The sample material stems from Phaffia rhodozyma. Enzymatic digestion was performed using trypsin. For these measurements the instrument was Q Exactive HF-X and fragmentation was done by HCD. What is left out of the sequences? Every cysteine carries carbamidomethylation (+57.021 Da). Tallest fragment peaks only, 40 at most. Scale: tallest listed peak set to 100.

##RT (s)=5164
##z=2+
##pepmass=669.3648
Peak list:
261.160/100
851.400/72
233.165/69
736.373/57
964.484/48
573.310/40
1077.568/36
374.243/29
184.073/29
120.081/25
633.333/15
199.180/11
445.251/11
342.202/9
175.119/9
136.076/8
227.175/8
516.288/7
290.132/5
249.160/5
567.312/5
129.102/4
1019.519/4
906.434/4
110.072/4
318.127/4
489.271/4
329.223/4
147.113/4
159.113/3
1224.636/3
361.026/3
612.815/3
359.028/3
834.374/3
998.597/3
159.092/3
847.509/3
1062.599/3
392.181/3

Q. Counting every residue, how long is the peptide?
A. A total of 12 residues.

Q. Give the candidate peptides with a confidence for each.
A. LFLLDYGAGNVR - almost certain, 99%

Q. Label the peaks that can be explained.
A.
mz,ion
120.081,imm(F)
136.076,imm(Y)
175.119,y1
199.180,int LL-CO
227.175,int LL
233.165,a2
261.160,b2
342.202,int LLD
374.243,b3
392.181,int LDY
445.251,y4
489.271,int FLLD
516.288,y5
573.310,y6
736.373,y7
834.374,y8-NH3
851.400,y8
964.484,y9
1077.568,y10
1224.636,y11

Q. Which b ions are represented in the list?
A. b2 and b3.

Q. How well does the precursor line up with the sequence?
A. The error is +0.8 ppm, given a calculated m/z of 669.3642.

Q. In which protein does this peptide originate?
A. Imidazoleglycerol phosphate synthase (A0A0F7SEN8), residues 8 to 19; number of other genes with the same peptide: 1.